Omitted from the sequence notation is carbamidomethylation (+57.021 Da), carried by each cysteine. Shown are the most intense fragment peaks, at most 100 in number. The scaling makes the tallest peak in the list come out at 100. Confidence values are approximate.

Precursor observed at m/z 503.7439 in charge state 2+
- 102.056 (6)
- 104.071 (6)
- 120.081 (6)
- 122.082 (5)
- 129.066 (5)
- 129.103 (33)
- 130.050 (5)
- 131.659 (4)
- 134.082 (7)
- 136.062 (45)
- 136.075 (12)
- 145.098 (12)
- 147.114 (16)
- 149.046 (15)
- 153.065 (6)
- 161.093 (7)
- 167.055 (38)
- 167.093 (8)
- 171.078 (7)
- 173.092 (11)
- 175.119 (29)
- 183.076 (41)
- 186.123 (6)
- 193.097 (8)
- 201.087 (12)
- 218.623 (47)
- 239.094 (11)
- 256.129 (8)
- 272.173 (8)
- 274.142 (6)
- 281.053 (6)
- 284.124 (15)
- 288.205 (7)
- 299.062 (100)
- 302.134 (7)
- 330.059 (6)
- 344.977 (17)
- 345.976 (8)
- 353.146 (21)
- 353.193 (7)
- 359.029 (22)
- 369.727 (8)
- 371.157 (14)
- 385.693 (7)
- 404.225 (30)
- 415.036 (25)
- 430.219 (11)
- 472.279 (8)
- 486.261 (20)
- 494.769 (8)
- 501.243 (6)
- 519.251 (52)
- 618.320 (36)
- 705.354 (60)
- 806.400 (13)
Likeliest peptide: [Acetyl]-SATSVDTQR
Assignment confidence: very strong
Molecular formula: C39H67N13O18; Calculated mass: 1005.4727 Da; Error: +0.5 ppm; Share of listed intensity explained: 38%; Backbone bonds with an ion: 7 of 8; Protein: YTH domain-containing family protein 1 (YTHDF1, Q9BYJ9); Residues: 2-10; Organism: Homo sapiens; Observed mass: 1005.473 Da
Peaks accounted for:
| m/z | ion |
|---|---|
| 102.056 | a1 |
| 130.050 | b1 |
| 173.092 | a2 |
| 175.119 | y1 |
| 183.076 | b2-H2O |
| 201.087 | b2 |
| 274.142 | a3 |
| 284.124 | b3-H2O |
| 302.134 | b3 |
| 371.157 | b4-H2O |
| 404.225 | y3 |
| 430.219 | y8-H2O++ |
| 501.243 | y4-H2O |
| 519.251 | y4 |
| 618.320 | y5 |
| 705.354 | y6 |
| 806.400 | y7 |

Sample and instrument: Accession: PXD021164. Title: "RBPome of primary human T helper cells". Organism of origin: Homo sapiens. Conditions of this sample: material: induced regulatory CD4+ T cells; treatment: UV crosslinking; extract: oligo-dT RNA interactome capture eluate, RNase treated. Enzyme used for proteolysis: trypsin. Which instrument and fragmentation? Q Exactive HF and HCD.